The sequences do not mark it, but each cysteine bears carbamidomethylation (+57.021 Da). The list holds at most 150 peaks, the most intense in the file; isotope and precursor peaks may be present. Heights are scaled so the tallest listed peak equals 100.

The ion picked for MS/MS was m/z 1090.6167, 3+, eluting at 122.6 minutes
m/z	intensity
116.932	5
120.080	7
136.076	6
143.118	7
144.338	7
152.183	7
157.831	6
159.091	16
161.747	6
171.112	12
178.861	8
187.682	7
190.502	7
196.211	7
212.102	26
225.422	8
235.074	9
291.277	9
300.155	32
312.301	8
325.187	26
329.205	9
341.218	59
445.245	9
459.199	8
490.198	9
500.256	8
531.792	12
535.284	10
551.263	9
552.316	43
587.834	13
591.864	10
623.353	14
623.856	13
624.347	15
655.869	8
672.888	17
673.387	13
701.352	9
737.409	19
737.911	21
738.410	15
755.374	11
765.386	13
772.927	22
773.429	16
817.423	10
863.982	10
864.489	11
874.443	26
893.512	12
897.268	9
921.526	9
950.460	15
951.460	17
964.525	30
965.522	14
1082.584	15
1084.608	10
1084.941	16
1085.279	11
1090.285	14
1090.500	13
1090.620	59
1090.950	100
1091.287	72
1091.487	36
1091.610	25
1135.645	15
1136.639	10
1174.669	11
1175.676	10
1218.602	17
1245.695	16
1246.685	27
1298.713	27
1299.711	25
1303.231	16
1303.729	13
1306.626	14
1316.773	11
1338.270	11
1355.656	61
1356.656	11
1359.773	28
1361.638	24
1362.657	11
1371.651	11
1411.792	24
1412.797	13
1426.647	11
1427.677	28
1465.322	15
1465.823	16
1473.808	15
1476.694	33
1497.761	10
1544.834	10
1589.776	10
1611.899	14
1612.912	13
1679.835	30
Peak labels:
imm Y 136.076
imm K(ac) 143.118
y3^2 171.112
internal AVE 300.155
internal LPN 325.187
y3 341.218
internal IAYP 445.245
b9^2 531.792
y5-NH3 535.284
y5 552.316
b13^2 737.911
b13^2 13C 738.410
y8 893.512
b17-NH3^2 921.526
precursor-H2O^3 1084.608
precursor-H2O^3 13C 1084.941
precursor-H2O^3 13C2 1085.279
precursor^3 1090.620
precursor^3 13C 1090.950
precursor^3 13C2 1091.287
y10 1135.645
y10 13C 1136.639
b11 1246.685
y11 1298.713
y11 13C 1299.711
b23^2 1303.231
b23^2 13C 1303.729
b24^2 1359.773
y12 1411.792
y12 13C 1412.797
b26^2 1465.322
b26^2 13C 1465.823
y14 1611.899
y14 13C 1612.912
Rank 1: YNGK(+42.01)LIAYPIAVEALSLIYNKDLLPNPPK (doubtful); alternatively (+42.01)-YNGKLIAYPIAVEALSLIYNKDLLPNPPK (doubtful)

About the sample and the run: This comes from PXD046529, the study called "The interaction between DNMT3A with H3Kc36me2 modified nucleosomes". This one is from Homo sapiens. Conditions of this sample: material: recombinant DNMT3A1 (1-427) in complex with H3Kc36me2 nucleosomes; treatment: EDC/sulfo-NHS cross-linking; extract: gel bands above DNMT3A1 1-427, tryptic digest. Proteins were cut into peptides with trypsin. Note that the instrument was Orbitrap Fusion Lumos.